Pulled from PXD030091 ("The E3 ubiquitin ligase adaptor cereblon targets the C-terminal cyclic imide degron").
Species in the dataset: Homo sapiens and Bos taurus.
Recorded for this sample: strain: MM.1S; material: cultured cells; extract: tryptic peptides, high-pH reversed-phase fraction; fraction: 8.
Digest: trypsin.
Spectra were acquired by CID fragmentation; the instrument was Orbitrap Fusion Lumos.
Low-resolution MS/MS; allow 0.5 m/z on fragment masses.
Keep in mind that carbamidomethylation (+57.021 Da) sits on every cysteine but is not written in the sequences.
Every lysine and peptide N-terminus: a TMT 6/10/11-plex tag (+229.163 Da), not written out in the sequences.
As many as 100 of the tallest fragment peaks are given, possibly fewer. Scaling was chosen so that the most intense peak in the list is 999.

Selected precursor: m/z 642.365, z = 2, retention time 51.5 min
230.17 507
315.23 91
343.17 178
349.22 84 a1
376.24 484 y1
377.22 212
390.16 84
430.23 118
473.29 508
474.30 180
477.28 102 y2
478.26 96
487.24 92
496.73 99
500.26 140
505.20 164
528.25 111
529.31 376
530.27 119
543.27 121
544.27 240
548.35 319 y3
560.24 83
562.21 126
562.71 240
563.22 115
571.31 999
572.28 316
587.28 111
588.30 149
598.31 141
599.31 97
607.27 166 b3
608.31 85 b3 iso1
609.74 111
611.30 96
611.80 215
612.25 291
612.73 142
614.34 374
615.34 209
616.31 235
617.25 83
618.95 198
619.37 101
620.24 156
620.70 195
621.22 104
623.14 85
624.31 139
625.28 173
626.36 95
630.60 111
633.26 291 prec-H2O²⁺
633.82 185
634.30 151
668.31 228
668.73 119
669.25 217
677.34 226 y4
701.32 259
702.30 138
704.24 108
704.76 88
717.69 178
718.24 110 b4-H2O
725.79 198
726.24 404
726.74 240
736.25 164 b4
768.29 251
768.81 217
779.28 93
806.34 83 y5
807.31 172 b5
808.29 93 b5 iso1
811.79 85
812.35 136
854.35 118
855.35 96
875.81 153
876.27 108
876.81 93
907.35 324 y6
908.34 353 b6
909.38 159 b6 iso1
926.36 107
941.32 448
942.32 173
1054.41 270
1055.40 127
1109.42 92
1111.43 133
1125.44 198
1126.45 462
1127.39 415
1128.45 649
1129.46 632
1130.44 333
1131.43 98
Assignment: FTEEATK (fairly confident)
Explained intensity: 16% | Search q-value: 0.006 | Protein's organism: Homo sapiens | Order not shown by the fragments: none